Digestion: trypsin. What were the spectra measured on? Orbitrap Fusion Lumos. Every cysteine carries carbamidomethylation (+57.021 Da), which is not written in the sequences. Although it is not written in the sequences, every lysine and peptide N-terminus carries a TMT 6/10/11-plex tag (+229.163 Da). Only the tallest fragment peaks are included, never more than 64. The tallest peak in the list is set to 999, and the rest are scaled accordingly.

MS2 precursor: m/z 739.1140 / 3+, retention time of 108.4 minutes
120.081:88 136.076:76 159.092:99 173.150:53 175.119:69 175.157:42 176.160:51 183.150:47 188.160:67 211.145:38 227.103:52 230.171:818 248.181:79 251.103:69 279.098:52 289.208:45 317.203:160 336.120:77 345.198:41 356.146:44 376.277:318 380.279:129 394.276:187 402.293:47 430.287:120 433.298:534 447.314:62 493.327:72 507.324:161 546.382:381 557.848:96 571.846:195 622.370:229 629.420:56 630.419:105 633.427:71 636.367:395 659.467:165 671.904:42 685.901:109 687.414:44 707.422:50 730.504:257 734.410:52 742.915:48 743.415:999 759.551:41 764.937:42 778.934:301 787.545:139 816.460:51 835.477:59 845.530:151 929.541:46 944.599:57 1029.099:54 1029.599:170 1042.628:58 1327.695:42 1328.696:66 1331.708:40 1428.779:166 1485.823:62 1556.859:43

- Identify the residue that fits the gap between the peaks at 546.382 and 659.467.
  The interval measures 113.085 and matches leucine or isoleucine (L/I), residue mass 113.084.

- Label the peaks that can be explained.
  y1 376.277
y2 433.298
y3 546.382
y4 659.467
y5 730.504
y6 845.530
y7 944.599
y11 1428.779
b1 317.203
b2 430.287
b3 787.545
b3^2+ 394.276
b5^2+ 507.324
b6^2+ 571.846
b7^2+ 636.367
b8^2+ 685.901
b9 1485.823
b9^2+ 743.415
b10 1556.859
b10^2+ 778.934
b11^2+ 835.477
b9-H2O^2+ 734.410
a1 289.208
a2 402.293
a3 759.551
PE internal 227.103
PEE internal 356.146
whole tag 230.171

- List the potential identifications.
  SLKPEEEVDALLGK - almost certain

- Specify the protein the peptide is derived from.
  Synaptotagmin-2 (Syt2, P46097), residues 407 to 420.

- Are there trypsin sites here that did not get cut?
  Missed cleavages: none.

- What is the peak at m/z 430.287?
  What appears at m/z 430.287 is b2, namely the first 2 residues (SL), charge 1+.

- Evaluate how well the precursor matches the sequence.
  We calculate m/z 739.1099, so the error is +5.5 ppm.